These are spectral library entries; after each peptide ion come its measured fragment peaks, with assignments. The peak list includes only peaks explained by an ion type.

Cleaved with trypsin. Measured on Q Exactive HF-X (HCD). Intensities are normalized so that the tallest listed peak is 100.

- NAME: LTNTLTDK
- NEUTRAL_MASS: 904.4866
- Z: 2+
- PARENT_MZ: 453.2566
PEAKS
129.104 : 100 y1-H2O
130.088 : 34 y1-NH3
147.115 : 47 y1
187.147 : 74 a2
215.142 : 35 b2
363.191 : 36 y3
476.276 : 17 y4
577.326 : 26 y5
673.362 : 11 y6-H2O
674.349 : 19 y6-NH3
691.371 : 86 y6
792.420 : 83 y7
Probability: 0.99

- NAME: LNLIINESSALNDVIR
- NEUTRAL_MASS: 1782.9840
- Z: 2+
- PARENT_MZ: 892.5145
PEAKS
175.121 : 9 y1
199.183 : 8 int(LI-CO)
200.142 : 5 a2
227.178 : 9 int(LI)
228.137 : 86 b2
288.206 : 5 y2
313.227 : 6 a3
341.223 : 100 b3
387.277 : 8 y3
426.313 : 14 a4
437.284 : 4 b4-NH3
454.308 : 31 b4
616.349 : 9 y5
729.435 : 9 y6
800.473 : 9 y7
887.505 : 15 y8
974.539 : 33 y9
1103.581 : 16 y10
1200.610 : 6 y11-NH3
1217.627 : 51 y11
1313.696 : 6 y12-NH3
1330.714 : 49 y12
1443.797 : 9 y13
Probability: 0.99

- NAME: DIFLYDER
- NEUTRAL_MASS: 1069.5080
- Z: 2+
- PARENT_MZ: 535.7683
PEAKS
120.082 : 100 Imm-F
201.126 : 37 a2
229.121 : 10 b2
304.165 : 19 y2
582.260 : 14 y4
695.343 : 10 y5
842.413 : 19 y6
Probability: 0.99

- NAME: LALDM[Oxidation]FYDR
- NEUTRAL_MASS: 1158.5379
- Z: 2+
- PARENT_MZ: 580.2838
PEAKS
136.077 : 96 Imm-Y
157.135 : 100 a2
175.123 : 38 y1
185.131 : 90 b2
453.215 : 22 y3
600.284 : 37 y4
683.323 : 23 y5-CH4SO
747.320 : 33 y5
798.351 : 44 y6-CH4SO
862.349 : 72 y6
911.436 : 42 y7-CH4SO
975.436 : 49 y7
982.474 : 21 y8-CH4SO
1046.471 : 24 y8
Probability: 0.99